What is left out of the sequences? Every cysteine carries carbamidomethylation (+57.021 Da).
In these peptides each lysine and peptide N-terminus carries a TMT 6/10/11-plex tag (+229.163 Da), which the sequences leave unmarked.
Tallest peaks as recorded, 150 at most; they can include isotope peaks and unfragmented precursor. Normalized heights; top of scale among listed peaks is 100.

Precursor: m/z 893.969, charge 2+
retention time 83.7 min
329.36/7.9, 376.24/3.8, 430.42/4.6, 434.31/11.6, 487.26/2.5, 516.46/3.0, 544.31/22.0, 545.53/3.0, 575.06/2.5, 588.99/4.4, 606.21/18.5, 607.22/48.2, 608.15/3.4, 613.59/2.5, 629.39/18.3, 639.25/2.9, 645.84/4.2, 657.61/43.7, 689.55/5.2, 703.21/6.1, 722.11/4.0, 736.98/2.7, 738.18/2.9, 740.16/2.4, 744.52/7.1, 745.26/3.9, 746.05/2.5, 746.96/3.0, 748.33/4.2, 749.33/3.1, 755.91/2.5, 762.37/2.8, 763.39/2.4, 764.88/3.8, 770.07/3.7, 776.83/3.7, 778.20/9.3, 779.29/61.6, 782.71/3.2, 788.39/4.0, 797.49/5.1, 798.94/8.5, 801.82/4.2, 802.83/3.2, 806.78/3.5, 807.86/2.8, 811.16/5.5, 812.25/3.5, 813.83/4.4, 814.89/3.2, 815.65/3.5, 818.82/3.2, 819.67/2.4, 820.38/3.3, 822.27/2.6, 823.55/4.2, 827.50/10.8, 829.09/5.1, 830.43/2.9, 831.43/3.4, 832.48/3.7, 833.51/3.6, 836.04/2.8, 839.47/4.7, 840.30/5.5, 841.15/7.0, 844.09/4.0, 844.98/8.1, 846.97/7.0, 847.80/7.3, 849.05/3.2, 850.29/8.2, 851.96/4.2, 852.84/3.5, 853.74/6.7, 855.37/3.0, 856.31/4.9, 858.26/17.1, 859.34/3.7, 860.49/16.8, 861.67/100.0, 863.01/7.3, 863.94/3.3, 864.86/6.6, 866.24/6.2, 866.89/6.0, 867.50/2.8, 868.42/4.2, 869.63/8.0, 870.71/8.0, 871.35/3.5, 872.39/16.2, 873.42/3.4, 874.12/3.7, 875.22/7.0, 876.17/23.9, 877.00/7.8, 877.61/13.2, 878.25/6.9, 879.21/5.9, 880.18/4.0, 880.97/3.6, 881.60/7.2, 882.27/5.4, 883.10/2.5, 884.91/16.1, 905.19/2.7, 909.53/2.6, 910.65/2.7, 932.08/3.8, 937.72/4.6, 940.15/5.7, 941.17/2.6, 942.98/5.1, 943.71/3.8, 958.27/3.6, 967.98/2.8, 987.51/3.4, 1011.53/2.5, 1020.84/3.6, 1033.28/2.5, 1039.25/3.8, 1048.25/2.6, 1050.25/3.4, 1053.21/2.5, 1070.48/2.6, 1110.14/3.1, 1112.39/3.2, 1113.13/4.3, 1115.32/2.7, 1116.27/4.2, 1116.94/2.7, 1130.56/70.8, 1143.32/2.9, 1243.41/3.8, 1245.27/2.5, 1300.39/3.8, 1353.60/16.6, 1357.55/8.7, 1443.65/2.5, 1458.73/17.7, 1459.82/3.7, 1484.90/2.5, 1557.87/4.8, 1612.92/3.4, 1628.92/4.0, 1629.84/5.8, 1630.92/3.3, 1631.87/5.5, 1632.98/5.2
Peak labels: 434.31 is y3 +MQR | 748.33 is y6 +AQD | 1130.56 is y10 | 1357.55 is y13 +GGI | 1458.73 is y14 +T | 329.36 is b1 +V | 430.42 is b2 +T | 487.26 is b3 +G | 544.31 is b4 +G | 657.61 is b5 +I | 1353.60 is b12 | 1484.90 is b13 +M | 1612.92 is b14 +Q | 629.39 is a5 | 884.91 is precursor-H2O 2+ | 1459.82 is y14 iso1
Match: VTGGIPGEVAQDMQR
Assignment confidence: almost certain
Alternative assignments: none
Elemental formula: C72[13C]4H128N21[15N]O25S

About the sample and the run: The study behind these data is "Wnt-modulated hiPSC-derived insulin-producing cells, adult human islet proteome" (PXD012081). The biological material was derived from Homo sapiens. Experimental condition: run type: fraction series; material: hiPSC-derived pancreatic endocrine cells and adult pancreatic islets (mixed in TMT pool); extract: basic pH reversed-phase peptide fraction. Digestion was done with trypsin. Fragmentation: CID; instrument: Orbitrap Fusion. Fragment masses are of low resolution, good to about 0.5 m/z.